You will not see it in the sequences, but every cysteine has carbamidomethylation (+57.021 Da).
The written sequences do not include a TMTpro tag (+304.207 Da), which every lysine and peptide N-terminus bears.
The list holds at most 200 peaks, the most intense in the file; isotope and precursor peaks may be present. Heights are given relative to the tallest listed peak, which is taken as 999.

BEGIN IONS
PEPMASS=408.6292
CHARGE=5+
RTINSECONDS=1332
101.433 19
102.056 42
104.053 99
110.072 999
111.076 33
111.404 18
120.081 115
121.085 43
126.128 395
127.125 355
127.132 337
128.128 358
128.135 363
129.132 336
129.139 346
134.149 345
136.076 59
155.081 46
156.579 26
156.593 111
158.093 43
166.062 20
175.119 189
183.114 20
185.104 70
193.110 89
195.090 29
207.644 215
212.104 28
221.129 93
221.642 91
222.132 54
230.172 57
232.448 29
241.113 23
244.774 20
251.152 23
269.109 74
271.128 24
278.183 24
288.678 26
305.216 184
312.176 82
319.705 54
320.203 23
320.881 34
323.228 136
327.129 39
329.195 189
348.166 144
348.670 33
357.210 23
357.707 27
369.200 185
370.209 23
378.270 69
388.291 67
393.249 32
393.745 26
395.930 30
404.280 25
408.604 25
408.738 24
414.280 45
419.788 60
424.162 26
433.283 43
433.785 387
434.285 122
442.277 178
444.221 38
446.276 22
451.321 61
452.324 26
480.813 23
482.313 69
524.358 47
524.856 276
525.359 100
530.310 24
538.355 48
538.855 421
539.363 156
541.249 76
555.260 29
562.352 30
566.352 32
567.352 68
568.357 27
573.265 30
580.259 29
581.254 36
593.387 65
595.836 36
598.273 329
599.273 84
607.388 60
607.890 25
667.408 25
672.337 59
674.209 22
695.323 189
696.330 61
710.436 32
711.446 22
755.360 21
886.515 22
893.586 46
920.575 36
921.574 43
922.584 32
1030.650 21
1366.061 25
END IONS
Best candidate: EKPLHMPGGDGHR 99%
Molecular formula: C76[13C]14H145N23[15N]4O24S
Error: +3.4 ppm
Share of listed intensity explained: 66%
Bond coverage: 10 of 12
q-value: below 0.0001
Source protein: Anion exchange protein 3 (Slc4a3, P16283)
Protein positions: 486-498
Precursor neutral mass: 2038.110 Da
Stretches of unproven order: E1-K2, G9-D10
Marked peaks:
imm. H: 110.072
b4++: 538.855
tag reporter: 126.128
b2++: 433.785
tag reporter: 128.135
tag reporter: 128.128
tag reporter: 127.125
tag reporter: 129.139
tag reporter: 134.149
tag reporter: 127.132
tag reporter: 129.132
y6+: 598.273
y7+: 695.323
y1+: 175.119
y3+: 369.200
tag ion: 305.216
y7++: 348.166
b2++ M+1: 434.285
y2++: 156.593
imm. M: 104.053
y6+ M+1: 599.273
y2+: 312.176
y5+: 541.249
internal HM: 269.109
y3++: 185.104
b3++: 482.313
y7+ M+1: 696.330
b5++: 607.388
internal PG: 155.081
y1-NH3+: 158.093
imm. E: 102.056
internal PGGD: 327.129
imm. H M+1: 111.076
y7++ M+1: 348.670
y6-H2O+: 580.259
internal GH: 195.090
y7+++: 232.448
internal PGG: 212.104
b5++ M+1: 607.890
y5++: 271.128
internal LH: 251.152
internal HM-CO: 241.113

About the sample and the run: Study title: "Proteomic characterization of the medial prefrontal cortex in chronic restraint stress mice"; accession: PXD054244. Sample origin: Mus musculus. The proteins underwent trypsin digestion. Note that the instrument was Orbitrap Fusion Lumos.